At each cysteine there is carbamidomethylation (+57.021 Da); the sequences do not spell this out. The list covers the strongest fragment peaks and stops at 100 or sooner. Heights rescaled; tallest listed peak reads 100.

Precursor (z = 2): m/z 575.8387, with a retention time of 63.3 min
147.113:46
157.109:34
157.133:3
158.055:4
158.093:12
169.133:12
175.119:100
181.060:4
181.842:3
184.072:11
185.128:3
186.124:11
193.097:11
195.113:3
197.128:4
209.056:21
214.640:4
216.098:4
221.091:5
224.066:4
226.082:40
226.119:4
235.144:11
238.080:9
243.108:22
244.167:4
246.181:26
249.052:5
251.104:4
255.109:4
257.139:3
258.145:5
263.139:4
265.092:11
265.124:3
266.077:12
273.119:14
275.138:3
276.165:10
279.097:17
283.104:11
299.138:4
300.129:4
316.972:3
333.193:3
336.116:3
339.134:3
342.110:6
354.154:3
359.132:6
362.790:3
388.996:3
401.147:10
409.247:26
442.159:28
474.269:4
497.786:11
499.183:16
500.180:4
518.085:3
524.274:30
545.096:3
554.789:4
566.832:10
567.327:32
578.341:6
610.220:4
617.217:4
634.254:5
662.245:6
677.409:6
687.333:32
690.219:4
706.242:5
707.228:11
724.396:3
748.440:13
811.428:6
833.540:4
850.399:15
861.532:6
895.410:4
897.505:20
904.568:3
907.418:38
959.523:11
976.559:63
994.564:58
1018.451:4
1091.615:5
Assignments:
175.12,y1
474.27,y4
897.51,y8
994.56,y9
497.79,y9^2
578.34,b5
677.41,b6
748.44,b7
861.53,b8
976.56,b9
157.11,y1-H2O
158.09,y1-NH3
273.12,y2-NH3
959.52,b9-NH3
833.54,a8
566.83,precursor-H2O^2
567.33,precursor-NH3^2
Proposed peptides:
  RPPINVAIDR (prob. 99%)
Modifications: none
Elemental formula: C50H87N17O14
Error: +0.9 ppm
Backbone bonds with an ion: 7 of 9
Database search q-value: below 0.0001
From protein: Ribonuclease P protein subunit p30 (RPP30, P78346)
Location: 139-148
Neutral mass: 1149.663 Da
Residues whose order the peaks leave open: P3-N5

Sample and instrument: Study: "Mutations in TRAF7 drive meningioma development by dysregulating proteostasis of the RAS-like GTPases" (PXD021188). Sample species: Homo sapiens. Sample details: material: primary meningeal cells; extract: tryptic digest, total proteome. The digesting enzyme was trypsin. Spectra were acquired on Q Exactive HF.